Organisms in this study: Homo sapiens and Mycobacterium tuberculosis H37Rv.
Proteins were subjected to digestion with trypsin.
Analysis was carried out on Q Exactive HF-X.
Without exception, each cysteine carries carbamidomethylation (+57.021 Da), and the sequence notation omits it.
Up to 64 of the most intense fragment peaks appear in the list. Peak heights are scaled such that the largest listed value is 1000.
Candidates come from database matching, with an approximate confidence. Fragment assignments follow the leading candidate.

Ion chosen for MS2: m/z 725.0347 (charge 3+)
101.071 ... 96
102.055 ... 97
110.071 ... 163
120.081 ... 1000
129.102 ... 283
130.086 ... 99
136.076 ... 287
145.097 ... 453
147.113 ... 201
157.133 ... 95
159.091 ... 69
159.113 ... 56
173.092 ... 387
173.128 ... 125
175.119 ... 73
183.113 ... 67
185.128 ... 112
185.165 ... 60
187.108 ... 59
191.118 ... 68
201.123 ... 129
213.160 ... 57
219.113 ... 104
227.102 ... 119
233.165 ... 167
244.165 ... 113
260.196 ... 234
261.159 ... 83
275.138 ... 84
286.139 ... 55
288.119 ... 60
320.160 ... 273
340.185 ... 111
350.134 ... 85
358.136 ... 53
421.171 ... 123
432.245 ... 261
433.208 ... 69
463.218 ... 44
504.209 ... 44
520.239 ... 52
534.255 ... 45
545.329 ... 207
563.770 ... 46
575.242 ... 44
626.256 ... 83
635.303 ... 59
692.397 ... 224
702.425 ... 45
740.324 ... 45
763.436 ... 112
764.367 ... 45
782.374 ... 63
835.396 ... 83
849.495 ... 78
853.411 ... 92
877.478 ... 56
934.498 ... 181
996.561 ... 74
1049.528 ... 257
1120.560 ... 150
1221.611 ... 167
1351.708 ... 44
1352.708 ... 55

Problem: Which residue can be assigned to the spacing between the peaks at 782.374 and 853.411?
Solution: The peaks are 71.037 apart, matching alanine (A) with residue mass 71.037.

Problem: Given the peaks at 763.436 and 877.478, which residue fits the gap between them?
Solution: Subtraction gives 114.042, which matches the residue mass of asparagine (N) (114.043).

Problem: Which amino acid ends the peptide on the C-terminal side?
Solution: K, that is, lysine.

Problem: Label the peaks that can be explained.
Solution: y1 = 147.113; y2 = 260.196; y4 = 432.245; y5 = 545.329; y6 = 692.397; y7 = 763.436; y8 = 877.478; y9 = 934.498; y10 = 1049.528; y11 = 1120.560; y12 = 1221.611; b2 = 173.092; b3 = 320.160; b6 = 635.303; b7 = 782.374; b8 = 853.411; y1-H2O = 129.102; y1-NH3 = 130.086; b7-H2O = 764.367; b8-H2O = 835.396; a2 = 145.097; int IS-CO = 173.128; int IS-H2O = 183.113; int AF-CO = 191.118; int IS = 201.123; int AF = 219.113; int FI-CO = 233.165; int FI = 261.159; int IGD = 286.139; int TAD = 288.119; int SDF = 350.134; int ADGN = 358.136; int SDFA = 421.171; int DFAV = 433.208; int FISD = 463.218; imm(F) = 120.081

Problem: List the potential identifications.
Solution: TAFISDFAVTADGNAFIGDIK, 99%

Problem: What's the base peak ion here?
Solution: The identity of the m/z 120.081 peak is imm(F): the immonium ion of phenylalanine.

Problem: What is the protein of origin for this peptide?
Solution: Inter-alpha-trypsin inhibitor heavy chain H1 (ITIH1, P19827, Homo sapiens), residues 94 to 114.

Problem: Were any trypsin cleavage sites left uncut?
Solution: None were missed.